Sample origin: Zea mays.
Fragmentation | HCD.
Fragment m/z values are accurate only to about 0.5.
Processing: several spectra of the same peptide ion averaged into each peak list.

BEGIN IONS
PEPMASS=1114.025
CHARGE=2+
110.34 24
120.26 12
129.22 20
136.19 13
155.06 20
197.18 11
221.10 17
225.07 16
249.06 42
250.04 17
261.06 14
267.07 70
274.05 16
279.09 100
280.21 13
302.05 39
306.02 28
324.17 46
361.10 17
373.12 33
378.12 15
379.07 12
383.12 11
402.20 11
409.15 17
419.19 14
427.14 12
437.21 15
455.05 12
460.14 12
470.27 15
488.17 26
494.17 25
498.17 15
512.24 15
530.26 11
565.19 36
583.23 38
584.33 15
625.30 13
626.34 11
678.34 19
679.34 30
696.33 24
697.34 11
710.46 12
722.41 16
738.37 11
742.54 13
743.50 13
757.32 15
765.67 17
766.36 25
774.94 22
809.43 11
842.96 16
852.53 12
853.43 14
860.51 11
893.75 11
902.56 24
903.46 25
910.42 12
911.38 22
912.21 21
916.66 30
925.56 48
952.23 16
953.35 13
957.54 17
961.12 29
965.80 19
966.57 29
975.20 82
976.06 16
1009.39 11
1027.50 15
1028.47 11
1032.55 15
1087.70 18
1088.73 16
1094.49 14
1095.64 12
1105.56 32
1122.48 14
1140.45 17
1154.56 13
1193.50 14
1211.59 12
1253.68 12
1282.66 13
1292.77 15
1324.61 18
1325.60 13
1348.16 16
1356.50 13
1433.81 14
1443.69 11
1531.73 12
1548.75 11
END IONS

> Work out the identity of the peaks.
279.09 = y2; 378.12 = y3; 679.34 = y6; 766.36 = y7; 903.46 = y8; 1087.70 = y10; 1531.73 = y14; 267.07 = b2; 324.17 = b3; 455.05 = b4; 512.24 = b5; 583.23 = b6; 696.33 = b7; 1027.50 = b10; 1140.45 = b11; 1211.59 = b12; 1324.61 = b13; 1548.75 = b15; 925.56 = b18(2+); 975.20 = b19(2+); 249.06 = b2-H2O; 437.21 = b4-H2O; 494.17 = b5-H2O; 565.19 = b6-H2O; 678.34 = b7-H2O; 1009.39 = b10-H2O; 1122.48 = b11-H2O; 1193.50 = b12-H2O; 1443.69 = b14-H2O; 427.14 = a4; 136.19 = Imm-Y; 584.33 = b6 13C; 697.34 = b7 13C; 1028.47 = b10 13C; 1325.60 = b13 13C

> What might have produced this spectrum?
EHGMGAIC[Carbamidomethyl]NGIALHSPGFVPY
P(correct): 0.99

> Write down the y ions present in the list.
y2, y3, y6, y7, y8, y10 and y14.